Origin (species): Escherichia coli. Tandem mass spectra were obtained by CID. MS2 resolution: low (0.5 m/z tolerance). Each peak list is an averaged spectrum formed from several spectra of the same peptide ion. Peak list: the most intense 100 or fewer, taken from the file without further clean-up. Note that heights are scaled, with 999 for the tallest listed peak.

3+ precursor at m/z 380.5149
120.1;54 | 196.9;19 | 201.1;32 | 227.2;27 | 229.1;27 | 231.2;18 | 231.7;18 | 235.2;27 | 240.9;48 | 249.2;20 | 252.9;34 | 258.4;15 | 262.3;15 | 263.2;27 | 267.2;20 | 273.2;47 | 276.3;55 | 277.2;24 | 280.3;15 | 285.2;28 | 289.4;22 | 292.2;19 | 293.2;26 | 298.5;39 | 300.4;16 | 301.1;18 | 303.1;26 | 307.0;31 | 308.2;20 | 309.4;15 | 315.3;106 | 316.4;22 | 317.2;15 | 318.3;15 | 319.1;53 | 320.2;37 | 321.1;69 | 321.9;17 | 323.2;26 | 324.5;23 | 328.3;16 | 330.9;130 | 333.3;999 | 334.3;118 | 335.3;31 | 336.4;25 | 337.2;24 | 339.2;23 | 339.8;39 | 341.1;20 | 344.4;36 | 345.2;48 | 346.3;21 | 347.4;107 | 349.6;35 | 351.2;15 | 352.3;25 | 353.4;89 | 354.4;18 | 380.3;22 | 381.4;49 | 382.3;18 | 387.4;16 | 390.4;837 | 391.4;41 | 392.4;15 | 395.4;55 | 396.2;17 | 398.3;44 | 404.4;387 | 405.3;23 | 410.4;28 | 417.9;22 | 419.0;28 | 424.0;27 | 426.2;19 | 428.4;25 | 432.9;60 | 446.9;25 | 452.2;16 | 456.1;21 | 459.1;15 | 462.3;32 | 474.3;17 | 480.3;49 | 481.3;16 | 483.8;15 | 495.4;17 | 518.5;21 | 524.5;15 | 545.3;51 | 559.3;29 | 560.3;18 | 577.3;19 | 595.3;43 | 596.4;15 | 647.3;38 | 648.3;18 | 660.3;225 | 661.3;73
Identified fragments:
276.3,y2+ +TR
333.3,y3+ +G
480.3,y4+ +F
595.3,y5+ +D
285.2,b2+ +FH
398.3,b3+ +L
545.3,b4+ +M[Oxidation]
660.3,b5+ +D
330.9,b5++
404.4,b6++ +F
315.3,y3-H2O+
481.3,y4+ iso1
596.4,y5+ iso1
661.3,b5+ iso1
Top hit: FHLM[Oxidation]DFGTR - 99%
Modifications: oxidation on M4 | Elemental formula: C51H74N14O14S | Matched intensity: 40% | Protein: Nicotinate phosphoribosyltransferase (pncB, P18133) | Protein positions: 169-177 | Organism: Escherichia coli